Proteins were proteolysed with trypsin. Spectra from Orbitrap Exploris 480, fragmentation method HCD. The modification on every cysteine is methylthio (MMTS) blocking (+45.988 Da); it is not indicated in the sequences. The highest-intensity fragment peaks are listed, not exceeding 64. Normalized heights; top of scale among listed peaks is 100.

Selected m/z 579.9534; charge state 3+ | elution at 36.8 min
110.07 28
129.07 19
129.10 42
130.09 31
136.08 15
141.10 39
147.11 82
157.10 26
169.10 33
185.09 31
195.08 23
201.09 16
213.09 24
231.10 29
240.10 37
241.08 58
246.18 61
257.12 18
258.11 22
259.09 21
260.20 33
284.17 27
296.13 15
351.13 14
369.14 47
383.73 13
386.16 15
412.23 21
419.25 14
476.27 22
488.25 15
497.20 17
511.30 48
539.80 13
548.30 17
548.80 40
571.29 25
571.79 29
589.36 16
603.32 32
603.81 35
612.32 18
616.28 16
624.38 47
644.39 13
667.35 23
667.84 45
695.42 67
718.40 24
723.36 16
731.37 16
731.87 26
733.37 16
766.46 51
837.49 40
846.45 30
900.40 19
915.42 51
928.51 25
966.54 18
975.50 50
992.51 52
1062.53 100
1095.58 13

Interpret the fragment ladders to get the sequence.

The precursor is at m/z 579.9534, its charge is 3+, and its neutral mass is 1736.838 Da.

y series, read from the C-terminus, beginning at water plus a proton (19.018):
y1 147.11: +128.09 = K
y2 284.17: +137.06 = H
y3 412.23: +128.06 = Q
y4 511.30: +99.07 = V
y5 624.38: +113.08 = L/I
y6 695.42: +71.04 = A
y7 766.46: +71.04 = A
y8 837.49: +71.03 = A
y9 966.54: +129.05 = E
y10 1095.58: +129.04 = E
From: last y ion; to: whole peptide (MH+); difference: 642.27 = a gap (residues unknown)

So far the sequence reads (642.27 Da)EEAAALVQHK, with masses in place of the unread parts. Leu and Ile weigh the same, so both are written L.

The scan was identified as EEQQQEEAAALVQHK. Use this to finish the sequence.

642.27: EEQQQ, 642.261 by calculation
Peptide mass: 1736.833 Da (calculated).

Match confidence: firm
Peak labels: 110.07 -> immonium H | 129.10 -> y1-H2O | 130.09 -> y1-NH3 | 147.11 -> y1 | 201.09 -> EA internal | 231.10 -> a2 | 240.10 -> EQ-H2O internal | 241.08 -> b2-H2O | 257.12 -> QQ internal | 258.11 -> EQ internal | 259.09 -> b2 | 284.17 -> y2 | 369.14 -> b3-H2O | 383.73 -> y7++ | 386.16 -> EQQ internal | 412.23 -> y3 | 419.25 -> y8++ | 497.20 -> b4-H2O | 511.30 -> y4 | 548.30 -> y10++ | 603.32 -> y11-H2O++ | 603.81 -> y11-NH3++ | 612.32 -> y11++ | 624.38 -> y5 | 667.35 -> y12-H2O++ | 667.84 -> y12-NH3++ | 695.42 -> y6 | 731.37 -> y13-H2O++ | 731.87 -> y13-NH3++ | 766.46 -> y7 | 837.49 -> y8 | 966.54 -> y9 | 1095.58 -> y10